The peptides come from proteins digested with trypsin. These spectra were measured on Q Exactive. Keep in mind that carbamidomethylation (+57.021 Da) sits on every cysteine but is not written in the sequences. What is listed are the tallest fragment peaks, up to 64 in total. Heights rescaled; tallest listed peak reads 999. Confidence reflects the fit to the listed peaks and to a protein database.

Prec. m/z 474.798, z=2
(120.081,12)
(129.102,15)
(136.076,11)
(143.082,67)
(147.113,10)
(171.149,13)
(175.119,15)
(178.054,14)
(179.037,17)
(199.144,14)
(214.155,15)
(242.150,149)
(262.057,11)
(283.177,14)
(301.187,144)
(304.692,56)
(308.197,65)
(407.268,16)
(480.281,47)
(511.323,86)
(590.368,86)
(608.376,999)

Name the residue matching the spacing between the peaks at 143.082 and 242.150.
The difference is 99.068, which corresponds to valine (V), residue mass 99.068.

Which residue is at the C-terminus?
K = lysine.

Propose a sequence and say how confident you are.
1. [Carbamyl]-VVVPPLPGK	85%
2. anything else	15%

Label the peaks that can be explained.
y1-H2O+ = 129.102, b1+ = 143.082, y1+ = 147.113, int VV-CO = 171.149, int VV = 199.144, a2+ = 214.155, b2+ = 242.150, y3-H2O+ = 283.177, y3+ = 301.187, y6++ = 304.692, int PPL = 308.197, int VPPL = 407.268, y5+ = 511.323, y6+ = 608.376